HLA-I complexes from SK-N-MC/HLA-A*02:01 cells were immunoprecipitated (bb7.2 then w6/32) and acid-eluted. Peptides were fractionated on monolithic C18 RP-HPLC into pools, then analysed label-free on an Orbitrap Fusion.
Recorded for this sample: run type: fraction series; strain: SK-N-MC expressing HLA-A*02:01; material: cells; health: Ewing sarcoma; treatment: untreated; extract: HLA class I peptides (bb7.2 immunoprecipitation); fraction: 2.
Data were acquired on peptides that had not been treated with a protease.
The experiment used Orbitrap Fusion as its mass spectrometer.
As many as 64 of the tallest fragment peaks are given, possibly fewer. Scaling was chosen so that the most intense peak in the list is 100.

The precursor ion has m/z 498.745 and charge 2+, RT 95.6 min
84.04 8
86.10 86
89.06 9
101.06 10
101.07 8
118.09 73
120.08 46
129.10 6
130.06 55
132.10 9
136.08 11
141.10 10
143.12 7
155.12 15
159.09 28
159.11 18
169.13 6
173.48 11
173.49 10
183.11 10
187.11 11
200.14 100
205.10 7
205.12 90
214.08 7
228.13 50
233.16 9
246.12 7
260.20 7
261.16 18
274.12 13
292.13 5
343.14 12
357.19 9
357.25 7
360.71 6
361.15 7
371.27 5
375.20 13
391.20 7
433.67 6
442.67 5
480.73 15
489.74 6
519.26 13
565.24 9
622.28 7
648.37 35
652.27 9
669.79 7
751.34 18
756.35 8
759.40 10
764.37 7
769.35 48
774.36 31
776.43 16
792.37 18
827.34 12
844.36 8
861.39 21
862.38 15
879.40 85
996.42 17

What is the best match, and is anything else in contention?
NIFGSSWSV
Reliability: 0.99

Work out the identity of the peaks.
86.10 is imm. L/I | 118.09 is y1 | 120.08 is imm. F | 159.09 is imm. W | 187.11 is y2-H2O | 200.14 is a2 | 205.10 is int(FG) | 205.12 is y2 | 228.13 is b2 | 233.16 is int(IF-CO) | 246.12 is int(SW-CO) | 261.16 is int(IF) | 274.12 is int(SW) | 292.13 is int(FGS) | 343.14 is int(SSW-H2O) | 357.19 is b3-H2O | 361.15 is int(SSW) | 375.20 is b3 | 391.20 is y3 | 489.74 is prec-H2O^2 | 519.26 is b5 | 622.28 is y6 | 751.34 is y7-H2O | 764.37 is a7 | 769.35 is y7 | 774.36 is b7-H2O | 792.37 is b7 | 861.39 is b8-H2O | 879.40 is b8

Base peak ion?
The peak at m/z 200.14 belongs to a2, i.e. the first 2 residues (NI), charge 1+, minus CO.

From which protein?
V-type proton ATPase 116 kDa subunit a 1 (ATP6V0A1, Q93050), residues 473 to 481; the same sequence is also encoded elsewhere (other genes: 1).

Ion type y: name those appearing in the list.
y1, y2, y3, y6 and y7.

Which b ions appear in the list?
b2, b3, b5, b7 and b8.